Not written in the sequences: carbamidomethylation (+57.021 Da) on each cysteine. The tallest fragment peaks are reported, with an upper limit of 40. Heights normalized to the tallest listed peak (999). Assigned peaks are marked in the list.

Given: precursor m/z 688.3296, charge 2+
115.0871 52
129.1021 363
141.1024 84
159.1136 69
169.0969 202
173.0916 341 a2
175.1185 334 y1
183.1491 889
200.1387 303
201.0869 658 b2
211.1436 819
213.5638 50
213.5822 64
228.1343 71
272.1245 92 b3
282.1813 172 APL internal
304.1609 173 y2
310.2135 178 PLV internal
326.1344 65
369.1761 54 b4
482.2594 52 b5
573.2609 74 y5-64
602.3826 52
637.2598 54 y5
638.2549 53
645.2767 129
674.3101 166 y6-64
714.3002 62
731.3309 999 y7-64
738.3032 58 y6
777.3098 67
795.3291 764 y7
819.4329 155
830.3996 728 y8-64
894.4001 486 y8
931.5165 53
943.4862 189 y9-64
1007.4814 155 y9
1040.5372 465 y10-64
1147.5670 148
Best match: AEAPLVGTGM(+15.99)EER
Probability: 99%
Monoisotopic mass: 1374.6449 Da; Error: -0.2 ppm; Share of listed intensity explained: 62%; Bonds covered: 9 of 12; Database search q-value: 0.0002; Measured neutral mass: 1374.645 Da; Stretches of unproven order: A1-E2, G9-E11

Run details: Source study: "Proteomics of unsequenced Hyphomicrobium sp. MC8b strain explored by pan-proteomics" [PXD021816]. Sample species: Hyphomicrobium sp. MC8b. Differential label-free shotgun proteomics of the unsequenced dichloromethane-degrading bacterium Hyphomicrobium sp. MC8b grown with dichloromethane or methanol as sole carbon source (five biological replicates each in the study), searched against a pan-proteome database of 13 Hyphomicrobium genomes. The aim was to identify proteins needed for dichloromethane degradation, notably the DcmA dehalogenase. The sample: strain: MC8b; material: cells; medium: mineral minimal medium; time: exponential phase; genome: PRJEB40967. Peptides were generated by digestion with trypsin. Which instrument? Q Exactive HF.